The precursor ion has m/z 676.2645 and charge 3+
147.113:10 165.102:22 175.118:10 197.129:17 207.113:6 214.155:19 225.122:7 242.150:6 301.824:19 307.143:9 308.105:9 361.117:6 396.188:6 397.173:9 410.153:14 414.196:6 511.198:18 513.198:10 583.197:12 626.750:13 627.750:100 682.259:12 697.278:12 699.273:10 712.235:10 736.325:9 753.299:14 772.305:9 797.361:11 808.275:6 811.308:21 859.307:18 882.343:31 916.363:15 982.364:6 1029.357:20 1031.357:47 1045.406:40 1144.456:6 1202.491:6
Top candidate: FC[Carbamidomethyl]AEC[Carbamidomethyl]GTGVYAVC[Glutathione]ER
Conf.: very likely
Other contenders: none found
Modified residues: carbamidomethylation on C2, carbamidomethylation on C5 and glutathionylation on C13
Chemical formula: C81H123N23O30S4
Theoretical neutral mass: 2025.7689 Da
Precursor error: +1.4 ppm
Bond coverage: 7 of 14
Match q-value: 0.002
From protein: CENP-V/GFA domain-containing protein (SMACR_01804, A0A8S9A3H4)
Location: 91-105
Organism: Sordaria macrospora
Stretches of unproven order: F1-C2, A3-G8, C13-E14
Identified fragments:
147.113 10 ?
165.102 22 ?
175.118 10 y1
197.129 17 ?
207.113 6 ?
214.155 19 ?
225.122 7 ?
242.150 6 ?
301.824 19 ?
307.143 9 ?
308.105 9 b2
361.117 6 internal C[Carbamidomethyl]AE
396.188 6 ?
397.173 9 ?
410.153 14 ?
414.196 6 ?
511.198 18 ?
513.198 10 ?
583.197 12 ?
626.750 13 ?
627.750 100 ?
682.259 12 ?
697.278 12 ?
699.273 10 ?
712.235 10 y3
736.325 9 ?
753.299 14 ?
772.305 9 ?
797.361 11 ?
808.275 6 b7-H2O
811.308 21 y4
859.307 18 ?
882.343 31 y5
916.363 15 ?
982.364 6 b9
1029.357 20 ?
1031.357 47 ?
1045.406 40 y6
1144.456 6 y7
1202.491 6 ?

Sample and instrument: The analysed material came from Sordaria macrospora. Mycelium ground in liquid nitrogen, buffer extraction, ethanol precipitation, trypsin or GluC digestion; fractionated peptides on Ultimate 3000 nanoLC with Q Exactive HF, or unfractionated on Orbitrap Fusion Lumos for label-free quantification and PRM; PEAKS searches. Protein digestion was performed with trypsin.